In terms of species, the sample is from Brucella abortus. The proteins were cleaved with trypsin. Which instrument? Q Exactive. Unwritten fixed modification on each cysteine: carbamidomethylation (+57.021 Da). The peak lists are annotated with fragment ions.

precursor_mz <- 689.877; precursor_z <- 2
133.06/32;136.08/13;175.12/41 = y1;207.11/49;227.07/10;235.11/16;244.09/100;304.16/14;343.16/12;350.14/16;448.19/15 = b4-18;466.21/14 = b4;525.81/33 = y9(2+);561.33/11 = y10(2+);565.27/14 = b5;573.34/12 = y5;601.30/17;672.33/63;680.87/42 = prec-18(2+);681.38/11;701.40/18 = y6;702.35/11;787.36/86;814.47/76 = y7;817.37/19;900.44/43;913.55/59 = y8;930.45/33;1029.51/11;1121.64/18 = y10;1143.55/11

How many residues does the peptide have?
Number of residues: 12.

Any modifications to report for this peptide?
No reportable modification.

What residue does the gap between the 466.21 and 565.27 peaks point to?
For a gap of 99.06, the match is valine (V), with residue mass 99.07.

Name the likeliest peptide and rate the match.
EQAHVIQGEVIR (99%)

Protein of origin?
DNA recombination protein RmuC homolog (BruAb2_0976, Q576S8), residues 319 to 330.

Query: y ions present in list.
y1, y5, y6, y7, y8, y9 and y10.